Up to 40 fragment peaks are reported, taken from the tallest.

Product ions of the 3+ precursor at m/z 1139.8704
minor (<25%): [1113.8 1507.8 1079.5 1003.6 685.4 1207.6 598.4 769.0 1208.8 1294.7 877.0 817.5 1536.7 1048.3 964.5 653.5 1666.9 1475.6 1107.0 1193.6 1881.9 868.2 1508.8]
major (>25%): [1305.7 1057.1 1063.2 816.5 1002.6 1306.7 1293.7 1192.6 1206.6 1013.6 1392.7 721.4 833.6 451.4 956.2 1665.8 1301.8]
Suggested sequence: [TMTpro]-ADMVNEDLLSDGTSENESGFW[Oxidation]DSFK[TMTpro]
Probability correct: 0.40
Matched peaks: b(9) = 1305.7 | y(16)++ = 1057.1 | b(17)++ = 1063.2 | y(5) = 1002.6 | b(9) M+1 = 1306.7 | y(8) = 1293.7 | b(8) = 1192.6 | y(7) = 1206.6 | y(15)++ = 1013.6 | b(10) = 1392.7 | b(4) = 721.4 | b(13)++ or y(11)++ = 833.6 | y(1) = 451.4 | y(14)++ = 956.2 | y(11) or b(13) = 1665.8 | y(17)++ = 1113.8 | b(11) = 1507.8 | b(7) = 1079.5 | y(5) M+1 = 1003.6 | y(3) = 685.4 | y(7) M+1 = 1207.6 | y(2) = 598.4 | y(10)++ = 769.0 | y(8) M+1 = 1294.7 | y(12)++ or b(14)++ = 877.0 | y(10) = 1536.7 | b(6) = 964.5 | b(9)++ = 653.5 | b(18)++ = 1107.0 | b(8) M+1 = 1193.6 | b(15) = 1881.9 | b(14)-H2O++ or y(12)-H2O++ = 868.2 | b(11) M+1 = 1508.8

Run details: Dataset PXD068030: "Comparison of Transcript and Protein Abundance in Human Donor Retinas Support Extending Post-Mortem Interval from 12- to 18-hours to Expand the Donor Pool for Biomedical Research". The sample analysed here came from Homo sapiens. Sample details: material: retina (macular punch inferior to fovea); mixed in multiplex: post-mortem interval 12 h and 18 h, 7 donors; fraction: high pH fraction 23% acetonitrile. Proteins were subjected to digestion with trypsin. Peptides were fragmented with CID and the spectra were recorded on Orbitrap Eclipse. The fragment scans are low resolution (about ±0.5 m/z).